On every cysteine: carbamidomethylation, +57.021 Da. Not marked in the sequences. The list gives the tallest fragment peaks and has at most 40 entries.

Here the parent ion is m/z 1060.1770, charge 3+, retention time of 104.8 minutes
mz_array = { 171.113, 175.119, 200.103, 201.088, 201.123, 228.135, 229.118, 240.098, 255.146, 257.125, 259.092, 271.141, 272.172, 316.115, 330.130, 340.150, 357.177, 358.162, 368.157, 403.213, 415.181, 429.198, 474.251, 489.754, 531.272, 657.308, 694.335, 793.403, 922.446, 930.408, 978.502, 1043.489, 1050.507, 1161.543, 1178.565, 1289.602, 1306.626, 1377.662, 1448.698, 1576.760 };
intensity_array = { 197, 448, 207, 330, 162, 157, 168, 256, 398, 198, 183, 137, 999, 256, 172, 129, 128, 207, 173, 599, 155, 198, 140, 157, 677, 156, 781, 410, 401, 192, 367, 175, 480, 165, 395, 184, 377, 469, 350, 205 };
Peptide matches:
#1 VAEDLESEGLMAEEVQAAQQQEVYGAMPR | very high
Theoretical neutral mass: 3177.4594 Da; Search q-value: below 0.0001; Protein match: Spectrin alpha, non-erythrocytic 1 (SPTAN1, A0ABI8AFI9); Position in protein: 1153-1181; Organism: Felis catus; Measured neutral mass: 3177.509 Da
Annotation:
- y1, 175.119
- y2, 272.172
- y3, 403.213
- y4, 474.251
- y5, 531.272
- y6, 694.335
- y7, 793.403
- y8, 922.446
- y9, 1050.507
- y10, 1178.565
- y11, 1306.626
- y12, 1377.662
- y13, 1448.698
- y14, 1576.760
- b2, 171.113
- b4, 415.181
- b6, 657.308
- b9, 930.408
- b10, 1043.489
- y2-NH3, 255.146
- y4-NH3^2+, 229.118
- y10-NH3, 1161.543
- y11-NH3, 1289.602
- QA internal, 200.103
- AE internal, 201.088
- VQ internal, 228.135
- QQ internal, 257.125
- EE internal, 259.092
- QAA internal, 271.141
- AED internal, 316.115
- AEE internal, 330.130
- EDL-H2O internal, 340.150
- EVQ internal, 357.177
- EDL internal, 358.162
- AEDL internal, 429.198

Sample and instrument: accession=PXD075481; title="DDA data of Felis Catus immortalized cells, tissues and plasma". This sample is of Felis catus origin. Sample conditions: material: brain tissue; health: healthy. The peptides result from digestion with trypsin. Mass spectrometer: Q Exactive HF. Fragmentation method: HCD.